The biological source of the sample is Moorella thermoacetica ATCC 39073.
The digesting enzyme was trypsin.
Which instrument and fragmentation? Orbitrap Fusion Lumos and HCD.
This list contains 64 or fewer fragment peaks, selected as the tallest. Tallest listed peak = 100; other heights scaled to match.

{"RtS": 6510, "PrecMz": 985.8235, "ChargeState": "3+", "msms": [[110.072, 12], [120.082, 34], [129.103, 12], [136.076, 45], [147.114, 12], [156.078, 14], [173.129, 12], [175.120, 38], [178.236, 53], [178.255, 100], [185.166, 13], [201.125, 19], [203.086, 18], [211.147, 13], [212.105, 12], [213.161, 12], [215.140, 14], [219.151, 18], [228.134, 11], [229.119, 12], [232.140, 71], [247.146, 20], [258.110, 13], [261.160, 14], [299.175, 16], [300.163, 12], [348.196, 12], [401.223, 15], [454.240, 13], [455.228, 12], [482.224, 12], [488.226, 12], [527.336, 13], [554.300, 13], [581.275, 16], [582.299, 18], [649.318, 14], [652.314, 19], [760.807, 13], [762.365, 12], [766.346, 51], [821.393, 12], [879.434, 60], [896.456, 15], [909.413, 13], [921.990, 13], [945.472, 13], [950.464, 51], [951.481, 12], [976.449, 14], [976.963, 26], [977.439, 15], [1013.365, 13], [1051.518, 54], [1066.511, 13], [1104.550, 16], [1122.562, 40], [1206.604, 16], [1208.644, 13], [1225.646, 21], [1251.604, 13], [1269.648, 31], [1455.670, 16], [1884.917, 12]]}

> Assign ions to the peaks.
y1 (175.120); y2 (232.140); y5 (581.275); y6 (652.314); y7 (766.346); y8 (879.434); y9 (950.464); y10 (1051.518); y11 (1122.562); y12 (1269.648); y14 (1455.670); y18^2 (945.472); b2 (247.146); b3 (348.196); b5 (582.299); b8 (896.456); y11-H2O (1104.550); y12-H2O (1251.604); b4-H2O (401.223); b12-H2O (1206.604); a2 (219.151); a5 (554.300); int(SI-CO) (173.129); int(SI) (201.125); int(LN) (228.134); int(AIN) (299.175); imm F (120.082); imm Y (136.076)

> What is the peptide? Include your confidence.
VFTAYLNSAVASIYDAFATAINAYADGR
Conf.: 0.99

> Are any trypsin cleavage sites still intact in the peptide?
It has none.

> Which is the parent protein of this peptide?
Hydantoinase/oxoprolinase (Moth_0990, Q2RJT4), residues 179 to 206 (not unique: other genes encoding it, 1).

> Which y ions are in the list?
y1, y2, y5, y6, y7, y8, y9, y10, y11, y12, y14 and y18.